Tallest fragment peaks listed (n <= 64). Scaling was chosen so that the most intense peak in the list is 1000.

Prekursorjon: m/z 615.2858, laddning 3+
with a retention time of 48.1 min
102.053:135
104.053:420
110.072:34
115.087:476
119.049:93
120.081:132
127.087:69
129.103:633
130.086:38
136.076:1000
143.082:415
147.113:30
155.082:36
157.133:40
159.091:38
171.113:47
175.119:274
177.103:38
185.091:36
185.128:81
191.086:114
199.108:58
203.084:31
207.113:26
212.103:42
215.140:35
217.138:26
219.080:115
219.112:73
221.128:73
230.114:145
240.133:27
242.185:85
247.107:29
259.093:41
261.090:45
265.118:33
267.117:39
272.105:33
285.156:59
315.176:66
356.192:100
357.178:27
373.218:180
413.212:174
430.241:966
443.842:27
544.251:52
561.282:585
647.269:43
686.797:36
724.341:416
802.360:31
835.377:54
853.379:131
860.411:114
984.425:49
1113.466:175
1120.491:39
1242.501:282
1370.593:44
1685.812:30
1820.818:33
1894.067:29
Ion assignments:
- y1 +R, 175.119
- y3 +PT, 373.218
- y4 +G, 430.241
- y5 +M, 561.282
- y6 +Y, 724.341
- y7 +E, 853.379
- y8 +M, 984.425
- y9 +E, 1113.466
- y10 +E, 1242.501
- y11 +K, 1370.593
- b2 +AA, 143.082
- b3 +S, 230.114
- b8, 860.411
- b10 +ME, 1120.491
- b15++, 835.377
- y3-NH3, 356.192
- y4-NH3, 413.212
- y4-NH3++, 207.113
- y5-NH3, 544.251
- b3-H2O, 212.103
- a2, 115.087
- internal-GP-CO, 127.087
- internal-GP, 155.082
- internal-PT-CO, 171.113
- internal-SM-CO, 191.086
- internal-PT, 199.108
- internal-SM, 219.080
- internal-LK, 242.185
- internal-EE, 259.093
- internal-EM, 261.090
- imm(E), 102.053
- imm(M), 104.053
- imm(Y), 136.076
First choice: AASMLKEEMEYMGPTR (very high, 99%)
Theoretical neutral mass: 1842.8314 Da | Matched intensity: 78% | Cleavages seen: 12 of 15 | Neutral mass: 1842.836 Da | Stretches of unproven order: M4-L5, P14-T15

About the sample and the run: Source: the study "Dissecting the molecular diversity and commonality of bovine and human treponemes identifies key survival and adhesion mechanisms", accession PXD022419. The sample: material: cell pellet. The sample was digested using trypsin. Run on Q Exactive.